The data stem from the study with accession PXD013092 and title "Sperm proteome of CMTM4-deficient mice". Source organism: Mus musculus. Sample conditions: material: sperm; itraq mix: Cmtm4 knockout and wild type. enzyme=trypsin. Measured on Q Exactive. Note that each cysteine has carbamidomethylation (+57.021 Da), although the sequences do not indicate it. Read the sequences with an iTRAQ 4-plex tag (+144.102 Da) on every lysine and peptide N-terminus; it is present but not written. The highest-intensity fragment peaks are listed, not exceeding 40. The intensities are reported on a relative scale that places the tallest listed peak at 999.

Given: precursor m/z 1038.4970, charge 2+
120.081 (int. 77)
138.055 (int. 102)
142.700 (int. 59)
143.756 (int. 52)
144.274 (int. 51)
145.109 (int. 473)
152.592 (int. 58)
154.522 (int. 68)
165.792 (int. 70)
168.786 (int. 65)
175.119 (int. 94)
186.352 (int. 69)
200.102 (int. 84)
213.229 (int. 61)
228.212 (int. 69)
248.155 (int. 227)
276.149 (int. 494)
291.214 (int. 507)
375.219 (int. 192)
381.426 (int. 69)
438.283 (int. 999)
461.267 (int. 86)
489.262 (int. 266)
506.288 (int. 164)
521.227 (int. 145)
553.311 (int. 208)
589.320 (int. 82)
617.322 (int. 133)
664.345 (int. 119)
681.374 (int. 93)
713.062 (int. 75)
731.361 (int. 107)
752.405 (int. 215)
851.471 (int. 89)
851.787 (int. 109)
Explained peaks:
120.081  immonium F
145.109  whole tag
200.102  int AQ
248.155  a1
276.149  b1
291.214  y1
375.219  b2
438.283  y2
461.267  a3
489.262  b3
553.311  y3
589.320  a4
617.322  b4
664.345  y4-NH3
681.374  y4
731.361  b5
752.405  y5
851.471  y6
Best hit: MVNQNTYDDVAQDFK (confidence 99%)
Molecular formula: C84[13C]6H138N22[15N]2O30S
Monoisotopic mass: 2074.9873 Da
Error: -3.8 ppm
Intensity explained: 76%
From protein: Dynein axonemal intermediate chain 1 (Dnai1, Q8C0M8)
Protein positions: 290-304
Precursor neutral mass: 2074.979 Da
Residues the ladder does not order: T6-D9